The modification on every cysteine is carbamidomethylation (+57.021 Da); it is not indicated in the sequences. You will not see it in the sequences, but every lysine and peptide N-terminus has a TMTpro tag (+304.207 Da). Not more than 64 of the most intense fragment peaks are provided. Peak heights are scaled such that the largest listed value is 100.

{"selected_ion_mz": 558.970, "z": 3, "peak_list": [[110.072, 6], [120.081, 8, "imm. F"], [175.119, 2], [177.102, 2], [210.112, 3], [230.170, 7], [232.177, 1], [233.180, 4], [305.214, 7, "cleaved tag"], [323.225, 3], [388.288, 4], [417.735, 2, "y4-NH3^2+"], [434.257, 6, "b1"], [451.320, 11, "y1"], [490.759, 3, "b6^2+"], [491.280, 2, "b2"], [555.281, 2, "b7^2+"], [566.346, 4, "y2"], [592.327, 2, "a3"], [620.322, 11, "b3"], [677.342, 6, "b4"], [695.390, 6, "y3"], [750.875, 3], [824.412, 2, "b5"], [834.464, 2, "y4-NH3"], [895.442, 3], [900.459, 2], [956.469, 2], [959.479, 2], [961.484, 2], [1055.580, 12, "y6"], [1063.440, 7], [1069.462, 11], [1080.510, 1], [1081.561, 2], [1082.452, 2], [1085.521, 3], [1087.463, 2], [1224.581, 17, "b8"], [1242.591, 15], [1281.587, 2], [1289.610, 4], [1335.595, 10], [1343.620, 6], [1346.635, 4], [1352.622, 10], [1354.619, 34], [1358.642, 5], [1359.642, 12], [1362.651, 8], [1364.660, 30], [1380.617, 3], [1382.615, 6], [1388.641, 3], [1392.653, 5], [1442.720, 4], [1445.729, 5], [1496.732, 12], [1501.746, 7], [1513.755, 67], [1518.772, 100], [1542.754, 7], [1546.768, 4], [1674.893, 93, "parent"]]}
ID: EGEGFREDK
Probability: 90%
Explained intensity: 31% | Bonds covered: 8 of 8 | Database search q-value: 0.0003 | Protein's organism: Python bivittatus | Precursor neutral mass: 1673.888 Da

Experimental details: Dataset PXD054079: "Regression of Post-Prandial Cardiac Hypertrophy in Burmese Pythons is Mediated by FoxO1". Species: Python bivittatus. Conditions of this sample: material: heart ventricle tissue; mixed: pooled feeding timepoints (TMT multiplex). The proteins had been digested by trypsin. The instrument in this experiment was Q Exactive HF-X. Fragments with a clear isotope pattern were recalculated as singly charged ions.